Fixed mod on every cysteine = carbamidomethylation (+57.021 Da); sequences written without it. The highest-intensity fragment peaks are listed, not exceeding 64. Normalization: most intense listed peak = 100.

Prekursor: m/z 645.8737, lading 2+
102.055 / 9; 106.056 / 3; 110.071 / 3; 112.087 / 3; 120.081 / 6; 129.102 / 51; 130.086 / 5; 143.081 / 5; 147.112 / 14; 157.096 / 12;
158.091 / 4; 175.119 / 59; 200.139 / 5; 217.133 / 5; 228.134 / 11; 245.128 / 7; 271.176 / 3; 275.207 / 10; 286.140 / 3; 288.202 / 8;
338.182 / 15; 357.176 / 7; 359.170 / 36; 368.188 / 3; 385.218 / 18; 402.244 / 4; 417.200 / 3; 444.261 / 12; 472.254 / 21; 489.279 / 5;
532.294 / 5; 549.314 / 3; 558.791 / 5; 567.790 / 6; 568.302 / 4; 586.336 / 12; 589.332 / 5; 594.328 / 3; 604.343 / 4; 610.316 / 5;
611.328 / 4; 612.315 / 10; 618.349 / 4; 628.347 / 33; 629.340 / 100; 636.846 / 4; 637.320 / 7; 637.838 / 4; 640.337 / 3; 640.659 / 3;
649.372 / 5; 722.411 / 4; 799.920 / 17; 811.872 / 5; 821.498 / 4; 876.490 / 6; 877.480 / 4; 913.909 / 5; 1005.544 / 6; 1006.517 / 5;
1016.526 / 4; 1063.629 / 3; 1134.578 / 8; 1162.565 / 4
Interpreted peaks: 147.112 is y1, 275.207 is y2, 594.328 is y5, 722.411 is y6, 821.498 is y7, 1063.629 is y9, 589.332 is y10++, 228.134 is b2, 357.176 is b3, 1016.526 is b9, 129.102 is y1-H2O, 130.086 is y1-NH3, 402.244 is y7-H2O++, 200.139 is a2, 102.055 is imm. E, 120.081 is imm. F
Assignment: INELVKGFDKK
Chance of being right: 90%
Molecular formula: C59H99N15O17
Calculated monoisotopic mass: 1289.7343 Da
Share of listed intensity explained: 22%
Backbone bonds with an ion: 8 of 10
Stretches of unproven order: G7-D9

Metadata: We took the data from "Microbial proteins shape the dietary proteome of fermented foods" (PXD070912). Conditions of this sample: material: tempeh; extract: SDS lysate, S-Trap tryptic peptides. Digestion of the proteins employed trypsin. MS/MS on Orbitrap Exploris 480, fragmentation by HCD.